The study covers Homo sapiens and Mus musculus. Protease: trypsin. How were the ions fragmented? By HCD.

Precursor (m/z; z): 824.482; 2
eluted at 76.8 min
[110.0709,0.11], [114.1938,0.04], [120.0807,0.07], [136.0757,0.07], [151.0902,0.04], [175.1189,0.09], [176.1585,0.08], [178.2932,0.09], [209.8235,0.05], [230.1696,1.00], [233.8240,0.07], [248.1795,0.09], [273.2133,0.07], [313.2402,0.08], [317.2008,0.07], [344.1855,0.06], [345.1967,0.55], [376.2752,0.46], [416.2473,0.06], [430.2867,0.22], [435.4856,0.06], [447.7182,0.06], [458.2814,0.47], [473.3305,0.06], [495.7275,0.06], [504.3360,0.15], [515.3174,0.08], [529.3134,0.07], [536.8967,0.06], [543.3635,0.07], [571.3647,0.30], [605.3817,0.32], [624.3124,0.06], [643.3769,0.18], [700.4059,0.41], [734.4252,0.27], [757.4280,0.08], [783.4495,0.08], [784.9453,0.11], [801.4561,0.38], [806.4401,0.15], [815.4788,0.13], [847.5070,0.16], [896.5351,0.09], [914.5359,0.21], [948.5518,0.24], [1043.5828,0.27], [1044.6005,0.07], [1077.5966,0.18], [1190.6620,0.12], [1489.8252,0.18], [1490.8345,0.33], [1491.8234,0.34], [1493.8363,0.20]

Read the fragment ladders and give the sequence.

The precursor at m/z 824.482, charge 2+, has a neutral mass of 1646.949 Da.

We read the y series from the C-terminus, starting from water plus a proton (19.018):
y1 376.2752: +357.2574 = K(+229.16)
y2 504.3360: +128.0608 = Q
y3 605.3817: +101.0457 = T
y4 734.4252: +129.0435 = E
y5 847.5070: +113.0818 = L/I
y6 948.5518: +101.0448 = T
y7 1077.5966: +129.0448 = E
From the last y ion up to MH+: 570.36 = residues left unassigned

b fragments, read from the N-terminus, starting with one proton (1.007):
b1 345.1967: +344.1894 = D with the terminal +229.16
b2 458.2814: +113.0847 = L/I
b3 571.3647: +113.0833 = L/I
b4 700.4059: +129.0412 = E
b5 801.4561: +101.0502 = T
b6 914.5359: +113.0798 = L/I
b7 1043.5828: +129.0469 = E
The whole peptide (MH+ - H2O) lies 586.36 above the last b ion, matching residues left unassigned

The peptide that matches is [+229.1629]-DLLETIETQK[+229.1629], with a calculated mass of 1646.950 Da. The steps do not tell L from I, so the letters chosen there are not shown by the ladders.

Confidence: very strong
Matched peaks: 376.2752 y1, 504.3360 y2, 605.3817 y3, 734.4252 y4, 847.5070 y5, 948.5518 y6, 1077.5966 y7, 345.1967 b1, 458.2814 b2, 571.3647 b3, 700.4059 b4, 801.4561 b5, 914.5359 b6, 1043.5828 b7, 643.3769 y9-H2O++, 783.4495 b5-H2O, 896.5351 b6-H2O, 317.2008 a1, 430.2867 a2, 543.3635 a3, 815.4788 precursor-H2O++, 230.1696 whole tag